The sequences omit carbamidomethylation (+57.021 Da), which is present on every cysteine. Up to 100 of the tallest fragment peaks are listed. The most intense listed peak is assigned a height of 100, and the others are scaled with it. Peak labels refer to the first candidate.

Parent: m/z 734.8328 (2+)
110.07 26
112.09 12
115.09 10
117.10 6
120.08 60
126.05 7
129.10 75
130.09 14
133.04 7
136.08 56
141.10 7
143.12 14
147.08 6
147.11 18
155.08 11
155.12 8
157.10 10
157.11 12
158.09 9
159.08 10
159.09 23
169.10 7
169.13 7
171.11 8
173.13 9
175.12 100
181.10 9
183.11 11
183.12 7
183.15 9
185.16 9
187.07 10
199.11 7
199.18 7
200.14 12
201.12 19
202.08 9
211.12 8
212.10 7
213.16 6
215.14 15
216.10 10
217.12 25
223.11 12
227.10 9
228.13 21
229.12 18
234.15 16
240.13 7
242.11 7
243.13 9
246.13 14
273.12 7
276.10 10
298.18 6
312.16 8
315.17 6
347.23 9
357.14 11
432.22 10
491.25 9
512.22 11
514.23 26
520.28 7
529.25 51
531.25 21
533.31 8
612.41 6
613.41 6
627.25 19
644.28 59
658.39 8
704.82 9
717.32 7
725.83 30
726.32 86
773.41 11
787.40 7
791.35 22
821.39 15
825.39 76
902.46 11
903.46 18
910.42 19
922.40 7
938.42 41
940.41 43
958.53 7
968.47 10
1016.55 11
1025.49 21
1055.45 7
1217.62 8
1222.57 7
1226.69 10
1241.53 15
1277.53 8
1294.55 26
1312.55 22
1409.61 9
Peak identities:
y1	175.12
prec-NH3++	726.32
y7	825.39
immonium F	120.08
b5	644.28
b4	529.25
y8	940.41
b7	938.42
prec-H2O++	725.83
b11	1294.55
y5-NH3	514.23
immonium W	159.09
b6	791.35
y11	1312.55
y5	531.25
b5-NH3	627.25
a7	910.42
y10	1241.53
y1-H2O	157.11
immonium R-NH3	112.09
b4-NH3	512.22
PG internal	155.08
PGSD internal	357.14
y1-NH3	158.09
b2-NH3	211.12
b11-NH3	1277.53
PGS internal	242.11
y8-H2O	922.40
y2-NH3	273.12
y9	1055.45
Peptide call: RAWDDFFPGSDR [99%]
Formula: C66H89N19O20
Theoretical neutral mass: 1467.6531 Da
Error: -1.4 ppm
Measured neutral mass: 1467.651 Da
Residues whose order the peaks leave open: P8-D11

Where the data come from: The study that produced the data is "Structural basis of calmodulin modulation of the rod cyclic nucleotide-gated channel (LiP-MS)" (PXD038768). Species sampled: Bos taurus. Recorded for this sample: material: rod outer segment membranes. Protease for the digest: trypsin. The peptide ions were fragmented by HCD; the mass spectrometer was Orbitrap Exploris 480.